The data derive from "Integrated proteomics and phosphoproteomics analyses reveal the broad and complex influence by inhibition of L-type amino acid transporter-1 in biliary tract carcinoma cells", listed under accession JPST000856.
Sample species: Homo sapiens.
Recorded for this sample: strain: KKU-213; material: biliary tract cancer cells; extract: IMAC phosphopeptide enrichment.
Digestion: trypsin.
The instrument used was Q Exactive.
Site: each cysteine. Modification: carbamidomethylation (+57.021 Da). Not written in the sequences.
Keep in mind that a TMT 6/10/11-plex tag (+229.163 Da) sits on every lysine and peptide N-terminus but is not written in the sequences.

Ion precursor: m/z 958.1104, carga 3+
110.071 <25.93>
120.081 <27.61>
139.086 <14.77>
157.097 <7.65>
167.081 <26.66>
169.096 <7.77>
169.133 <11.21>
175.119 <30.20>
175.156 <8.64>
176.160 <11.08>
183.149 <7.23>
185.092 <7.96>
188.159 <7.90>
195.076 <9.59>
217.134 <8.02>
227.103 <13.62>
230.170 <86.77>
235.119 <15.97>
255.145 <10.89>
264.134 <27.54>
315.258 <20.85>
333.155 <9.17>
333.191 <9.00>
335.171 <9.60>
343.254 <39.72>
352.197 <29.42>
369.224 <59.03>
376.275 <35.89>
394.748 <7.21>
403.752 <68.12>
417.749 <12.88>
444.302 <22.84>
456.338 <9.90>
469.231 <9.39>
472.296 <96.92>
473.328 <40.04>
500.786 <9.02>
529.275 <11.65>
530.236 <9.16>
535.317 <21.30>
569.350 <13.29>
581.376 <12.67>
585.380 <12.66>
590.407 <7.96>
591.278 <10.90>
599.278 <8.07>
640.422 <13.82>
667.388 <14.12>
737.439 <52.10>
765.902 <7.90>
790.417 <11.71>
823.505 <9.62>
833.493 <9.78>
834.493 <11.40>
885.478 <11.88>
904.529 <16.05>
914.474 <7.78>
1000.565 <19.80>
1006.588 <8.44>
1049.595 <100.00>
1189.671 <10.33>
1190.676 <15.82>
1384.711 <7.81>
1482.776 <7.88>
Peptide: LEPVS[Phospho]PPS[Phospho]PPHT[Phospho]DPELELVPPR, 98%
Mods: phosphorylation on S5, phosphorylation on S8 and phosphorylation on T12 | Calculated monoisotopic mass: 2871.3101 Da | Error: -0.3 ppm | Source protein: Nuclear receptor corepressor 2 (NCOR2, Q9Y618) | Order not shown by the fragments: V4-D13, P14-E15, L16-E17, L18-V19
Ion assignments:
- y9, 1049.595
- b2, 472.296
- tag ion, 230.170
- y3, 369.224
- b5-H3PO4, 737.439
- b1, 343.254
- y1, 175.119
- y3-NH3, 352.197
- imm(H), 110.071
- a2, 444.302
- a1, 315.258
- internal PH, 235.119
- internal EP, 227.103
- b3, 569.350
- y5, 581.376
- b6-H3PO4, 834.493
- y2-NH3, 255.145
- y7, 823.505
- internal PELE, 469.231
- y12-H3PO4, 1384.711